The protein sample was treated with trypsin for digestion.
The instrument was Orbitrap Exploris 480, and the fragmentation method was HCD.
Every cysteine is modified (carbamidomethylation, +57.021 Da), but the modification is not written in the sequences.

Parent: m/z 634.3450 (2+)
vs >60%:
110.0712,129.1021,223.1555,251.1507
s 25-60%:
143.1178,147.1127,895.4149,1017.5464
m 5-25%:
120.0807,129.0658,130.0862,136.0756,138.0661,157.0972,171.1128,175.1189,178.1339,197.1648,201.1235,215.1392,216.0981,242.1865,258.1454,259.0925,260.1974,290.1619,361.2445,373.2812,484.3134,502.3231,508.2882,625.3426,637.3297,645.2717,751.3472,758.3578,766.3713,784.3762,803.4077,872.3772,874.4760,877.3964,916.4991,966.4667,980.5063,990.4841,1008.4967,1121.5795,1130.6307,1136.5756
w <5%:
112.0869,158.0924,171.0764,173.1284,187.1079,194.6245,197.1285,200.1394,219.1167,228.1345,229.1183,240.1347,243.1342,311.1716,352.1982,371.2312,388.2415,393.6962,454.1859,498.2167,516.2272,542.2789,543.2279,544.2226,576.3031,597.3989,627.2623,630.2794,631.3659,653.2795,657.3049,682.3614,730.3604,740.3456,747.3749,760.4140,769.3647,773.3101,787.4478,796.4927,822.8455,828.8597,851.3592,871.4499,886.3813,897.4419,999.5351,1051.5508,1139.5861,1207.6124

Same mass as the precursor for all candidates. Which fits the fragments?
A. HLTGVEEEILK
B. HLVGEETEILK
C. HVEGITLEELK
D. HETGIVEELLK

A
Matched b and y fragment ions: 17 for A, 11 for B, 7 for C and 11 for D.

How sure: 0.90
Fragment assignments:
- imm H, 110.0712
- y1-H2O, 129.1021
- y1-NH3, 130.0862
- y1, 147.1127
- int GV, 157.0972
- int LT-H2O, 197.1285
- int VE-CO, 201.1235
- int LT, 215.1392
- a2, 223.1555
- int VE, 229.1183
- int TGV-H2O, 240.1347
- y2-H2O, 242.1865
- int EI, 243.1342
- b2, 251.1507
- int TGV, 258.1454
- int EE, 259.0925
- y2, 260.1974
- b3, 352.1982
- int LTGV, 371.2312
- y3, 373.2812
- y4-H2O, 484.3134
- y4, 502.3231
- b5, 508.2882
- parent-H2O(2+), 625.3426
- y5, 631.3659
- b6, 637.3297
- y6, 760.4140
- b7, 766.3713
- b8, 895.4149
- y8, 916.4991
- a9, 980.5063
- b9-H2O, 990.4841
- y9-H2O, 999.5351
- b9, 1008.4967
- y9, 1017.5464
- b10, 1121.5795
- y10, 1130.6307